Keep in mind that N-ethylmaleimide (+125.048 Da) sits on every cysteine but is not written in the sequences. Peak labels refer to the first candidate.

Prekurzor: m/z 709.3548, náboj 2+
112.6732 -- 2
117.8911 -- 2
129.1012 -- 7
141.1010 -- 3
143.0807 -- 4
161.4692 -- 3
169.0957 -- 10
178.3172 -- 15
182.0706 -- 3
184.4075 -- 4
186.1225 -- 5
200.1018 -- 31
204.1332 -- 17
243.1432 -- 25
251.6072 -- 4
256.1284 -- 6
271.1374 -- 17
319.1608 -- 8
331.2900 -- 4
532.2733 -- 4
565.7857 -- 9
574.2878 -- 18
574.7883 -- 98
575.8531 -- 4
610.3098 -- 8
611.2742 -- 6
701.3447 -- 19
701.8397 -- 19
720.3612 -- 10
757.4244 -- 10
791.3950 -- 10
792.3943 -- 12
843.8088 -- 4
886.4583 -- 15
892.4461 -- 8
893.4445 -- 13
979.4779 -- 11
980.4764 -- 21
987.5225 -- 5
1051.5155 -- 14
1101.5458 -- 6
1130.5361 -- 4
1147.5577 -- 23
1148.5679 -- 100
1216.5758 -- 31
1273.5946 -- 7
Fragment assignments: 532.2733 (y6) | 720.3612 (y8) | 791.3950 (y9) | 892.4461 (y10) | 979.4779 (y11) | 1147.5577 (y13) | 574.2878 (y13²⁺) | 143.0807 (b2) | 200.1018 (b3) | 271.1374 (b4) | 1130.5361 (y13-NH3) | 243.1432 (a4) | 256.1284 (internal PAS)
First choice: AAGAPASTASTSAAAGR (99%)
Calculated monoisotopic mass: 1416.6957 Da; Cleavages seen: 8 of 16; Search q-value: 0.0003; Residues whose order the peaks leave open: P5-A6, S10-T11, S12-R17

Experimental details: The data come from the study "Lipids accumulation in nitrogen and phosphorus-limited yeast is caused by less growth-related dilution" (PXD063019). Species in the dataset: Yarrowia lipolytica and Rhodotorula toruloides. Conditions of this sample: strain: IFO0880; material: cells; method: label-free data-dependent acquisition, Orbitrap Fusion Lumos. The protease used was trypsin. Fragmentation was done with HCD.